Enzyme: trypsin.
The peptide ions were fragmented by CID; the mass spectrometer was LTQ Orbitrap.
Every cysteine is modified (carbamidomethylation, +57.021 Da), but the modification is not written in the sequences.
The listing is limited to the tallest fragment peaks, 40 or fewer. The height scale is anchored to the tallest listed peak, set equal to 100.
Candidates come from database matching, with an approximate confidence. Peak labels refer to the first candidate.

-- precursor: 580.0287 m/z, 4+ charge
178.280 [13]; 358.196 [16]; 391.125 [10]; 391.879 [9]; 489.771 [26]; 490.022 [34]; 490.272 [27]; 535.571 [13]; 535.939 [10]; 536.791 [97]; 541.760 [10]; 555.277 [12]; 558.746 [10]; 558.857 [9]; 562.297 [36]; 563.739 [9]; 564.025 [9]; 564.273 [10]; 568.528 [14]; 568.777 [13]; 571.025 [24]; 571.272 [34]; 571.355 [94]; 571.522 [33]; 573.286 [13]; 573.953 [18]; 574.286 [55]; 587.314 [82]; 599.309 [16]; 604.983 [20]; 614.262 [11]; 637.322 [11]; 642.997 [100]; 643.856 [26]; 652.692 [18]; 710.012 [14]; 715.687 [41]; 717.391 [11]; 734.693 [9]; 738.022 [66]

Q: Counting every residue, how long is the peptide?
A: Its length is 19 residues.

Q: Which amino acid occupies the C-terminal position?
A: That is arginine (R).

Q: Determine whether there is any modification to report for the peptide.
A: Yes. Mods: dioxidation on W3.

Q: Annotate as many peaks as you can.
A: y9++ (536.791); y9+++ (358.196); y10++ +T (587.314); y10+++ (391.879); y11++ +I (643.856); y12++ +F (717.391); y14+++ +NH (562.297); y15+++ +Q (604.983); y16+++ +N (642.997); y17+++ +W(diox) (715.687); y18+++ +G (734.693); b3 +DGW(diox) (391.125); b9-H2O++ (563.739); b10-H2O++ (614.262)

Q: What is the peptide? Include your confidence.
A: DGW(diox)NQNHFITPVSTLERDR
Chance of being right: 85%

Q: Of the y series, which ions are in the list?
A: y9, y10, y11, y12, y14, y15, y16, y17 and y18.